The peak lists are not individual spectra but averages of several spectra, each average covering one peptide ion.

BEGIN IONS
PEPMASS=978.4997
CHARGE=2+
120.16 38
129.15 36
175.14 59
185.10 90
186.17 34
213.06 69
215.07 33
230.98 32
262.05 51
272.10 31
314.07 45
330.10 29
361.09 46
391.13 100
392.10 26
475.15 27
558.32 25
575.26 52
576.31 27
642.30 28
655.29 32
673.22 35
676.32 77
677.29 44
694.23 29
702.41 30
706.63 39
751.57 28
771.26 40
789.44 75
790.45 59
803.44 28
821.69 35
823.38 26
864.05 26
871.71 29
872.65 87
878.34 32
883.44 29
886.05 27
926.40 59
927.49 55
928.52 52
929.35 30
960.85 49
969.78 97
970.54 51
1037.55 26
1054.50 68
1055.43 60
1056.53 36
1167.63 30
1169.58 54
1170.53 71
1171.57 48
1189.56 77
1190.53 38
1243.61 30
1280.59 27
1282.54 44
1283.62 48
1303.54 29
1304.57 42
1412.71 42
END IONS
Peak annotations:
175.14,y1
391.13,y3
575.26,y5
676.32,y6
789.44,y7
926.40,y8
1170.53,y10
1283.62,y11
642.30,y11++
1412.71,y12
771.26,y13++
872.65,y15++
213.06,b2
314.07,b3
673.22,b6
1167.63,b10
1280.59,b11
558.32,y5-NH3
1037.55,y9-H2O
655.29,b6-H2O
883.44,b8-H2O
185.10,a2
969.78,precursor-H2O++
392.10,y3 M+1
677.29,y6 M+1
1171.57,y10 M+1
Plausible peptides:
1. VLTTEEIDQ[Deamidated]HLTAISER (0.99)
PTMs: deamidation on Q9
Formula: C83H138N22O32
Calculated monoisotopic mass: 1954.9848 Da
Cleavages seen: 12 of 16
Residues whose order the peaks leave open: V1-L2, D8-Q9, A13-I14, S15-E16

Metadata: Origin (species): Zea mays. MS/MS fragmentation: HCD. MS2 resolution: low (0.5 m/z tolerance).